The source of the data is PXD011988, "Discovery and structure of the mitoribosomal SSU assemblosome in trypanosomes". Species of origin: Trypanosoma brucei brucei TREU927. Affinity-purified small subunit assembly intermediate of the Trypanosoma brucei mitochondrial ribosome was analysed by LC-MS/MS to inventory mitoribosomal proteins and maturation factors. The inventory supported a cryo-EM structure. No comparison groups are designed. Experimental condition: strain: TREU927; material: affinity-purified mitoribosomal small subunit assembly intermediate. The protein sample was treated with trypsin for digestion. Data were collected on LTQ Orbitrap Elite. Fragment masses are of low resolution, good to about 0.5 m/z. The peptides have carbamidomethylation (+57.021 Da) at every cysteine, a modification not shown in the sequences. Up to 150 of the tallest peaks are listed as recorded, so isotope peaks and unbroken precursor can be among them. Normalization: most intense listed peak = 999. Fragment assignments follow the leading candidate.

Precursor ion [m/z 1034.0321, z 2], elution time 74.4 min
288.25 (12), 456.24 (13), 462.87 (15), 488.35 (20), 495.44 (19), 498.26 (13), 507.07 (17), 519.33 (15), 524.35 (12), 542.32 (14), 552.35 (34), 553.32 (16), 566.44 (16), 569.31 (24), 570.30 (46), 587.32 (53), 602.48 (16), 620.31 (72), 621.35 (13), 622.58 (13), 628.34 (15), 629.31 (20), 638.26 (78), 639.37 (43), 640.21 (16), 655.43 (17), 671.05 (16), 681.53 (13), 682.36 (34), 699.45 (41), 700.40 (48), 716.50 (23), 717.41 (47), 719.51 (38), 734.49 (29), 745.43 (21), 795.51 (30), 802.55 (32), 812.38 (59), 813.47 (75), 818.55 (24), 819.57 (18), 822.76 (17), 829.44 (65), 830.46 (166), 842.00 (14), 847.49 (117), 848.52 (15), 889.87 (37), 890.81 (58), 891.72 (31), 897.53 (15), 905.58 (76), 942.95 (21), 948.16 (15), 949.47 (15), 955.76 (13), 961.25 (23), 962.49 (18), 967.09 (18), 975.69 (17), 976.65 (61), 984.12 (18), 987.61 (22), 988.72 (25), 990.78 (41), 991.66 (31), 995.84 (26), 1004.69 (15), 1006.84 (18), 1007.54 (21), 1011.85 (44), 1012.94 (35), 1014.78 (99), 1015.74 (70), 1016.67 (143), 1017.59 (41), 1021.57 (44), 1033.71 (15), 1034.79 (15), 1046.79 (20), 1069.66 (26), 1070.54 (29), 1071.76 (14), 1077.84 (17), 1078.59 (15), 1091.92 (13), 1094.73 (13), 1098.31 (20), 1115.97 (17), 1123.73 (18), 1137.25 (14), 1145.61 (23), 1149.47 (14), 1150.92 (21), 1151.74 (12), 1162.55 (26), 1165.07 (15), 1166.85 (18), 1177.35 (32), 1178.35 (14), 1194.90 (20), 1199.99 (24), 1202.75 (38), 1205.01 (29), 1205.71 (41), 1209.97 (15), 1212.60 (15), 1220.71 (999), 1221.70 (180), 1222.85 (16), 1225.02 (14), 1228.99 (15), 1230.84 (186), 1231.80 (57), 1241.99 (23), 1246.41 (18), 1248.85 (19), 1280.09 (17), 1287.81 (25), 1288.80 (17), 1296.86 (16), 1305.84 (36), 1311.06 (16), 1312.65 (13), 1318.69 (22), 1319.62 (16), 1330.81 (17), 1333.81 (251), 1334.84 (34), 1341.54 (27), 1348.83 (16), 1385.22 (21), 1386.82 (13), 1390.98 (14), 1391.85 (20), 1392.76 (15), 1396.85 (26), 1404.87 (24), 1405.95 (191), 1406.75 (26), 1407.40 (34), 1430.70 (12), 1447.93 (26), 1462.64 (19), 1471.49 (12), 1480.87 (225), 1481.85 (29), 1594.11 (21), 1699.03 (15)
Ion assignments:
620.31 y6
719.51 y7 +V
818.55 y8 +V
905.58 y9 +S
976.65 y10 +A
1220.71 y12 +PF
1333.81 y13 +L
1480.87 y14 +F
990.78 y19++
587.32 b6
734.49 b7 +F
847.49 b8 +L
1162.55 b11 +PFA
1447.93 b14 +SVV
1202.75 y12-H2O
569.31 b6-H2O
570.30 b6-NH3
716.50 b7-H2O
717.41 b7-NH3
829.44 b8-H2O
830.46 b8-NH3
1145.61 b11-NH3
621.35 y6 iso1
848.52 b8 iso1
1221.70 y12 iso1
1334.84 y13 iso1
1481.85 y14 iso1
Top hit: SNSANIFLPFASVVTGTADR
Match confidence: 0.99
Also possible: none
PTMs: none
Chemical formula: C91H143N25O30
Explained intensity: 45%
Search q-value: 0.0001
Taxon: Trypanosoma brucei
Neutral mass: 2066.050 Da
Order taken from the database: N2-I6, P9-F10, T15-R20